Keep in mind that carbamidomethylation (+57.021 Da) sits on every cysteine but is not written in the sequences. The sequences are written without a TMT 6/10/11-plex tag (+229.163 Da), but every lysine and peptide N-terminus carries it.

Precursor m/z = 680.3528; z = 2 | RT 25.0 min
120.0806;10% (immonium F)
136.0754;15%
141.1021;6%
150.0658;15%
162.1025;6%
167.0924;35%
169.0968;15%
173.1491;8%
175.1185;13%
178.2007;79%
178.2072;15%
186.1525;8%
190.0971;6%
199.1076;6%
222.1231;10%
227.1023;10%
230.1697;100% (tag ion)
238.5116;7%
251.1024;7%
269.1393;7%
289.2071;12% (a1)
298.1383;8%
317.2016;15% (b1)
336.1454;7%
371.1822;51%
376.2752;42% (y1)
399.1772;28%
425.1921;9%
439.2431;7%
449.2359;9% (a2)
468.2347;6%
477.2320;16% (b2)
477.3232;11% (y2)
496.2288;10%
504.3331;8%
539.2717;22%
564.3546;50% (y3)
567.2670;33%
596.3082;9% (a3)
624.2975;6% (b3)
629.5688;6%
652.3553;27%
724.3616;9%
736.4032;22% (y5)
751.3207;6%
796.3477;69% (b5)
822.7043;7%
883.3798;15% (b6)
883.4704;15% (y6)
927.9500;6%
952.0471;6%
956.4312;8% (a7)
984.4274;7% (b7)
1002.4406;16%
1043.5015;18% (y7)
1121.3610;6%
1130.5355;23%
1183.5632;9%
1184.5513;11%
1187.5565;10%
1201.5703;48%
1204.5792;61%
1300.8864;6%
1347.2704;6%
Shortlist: {"SCFGDSTK": "almost certain, 99%"}
Molecular formula: C52[13C]8H96N12[15N]2O19S | Calculated mass: 1358.6906 Da | Error: +0.3 ppm | Intensity explained: 37% | Precursor neutral mass: 1358.691 Da

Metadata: The sample material stems from Mus musculus. Conditions of this sample: run type: fraction series; material: liver; genotype: Hlcs floxed; time: 24 h fasted; tmt mix: eGFP-injected control and iCre-injected Hlcs liver knockout; fraction: 2. Digested with trypsin. Instrument: Orbitrap Fusion Lumos, HCD.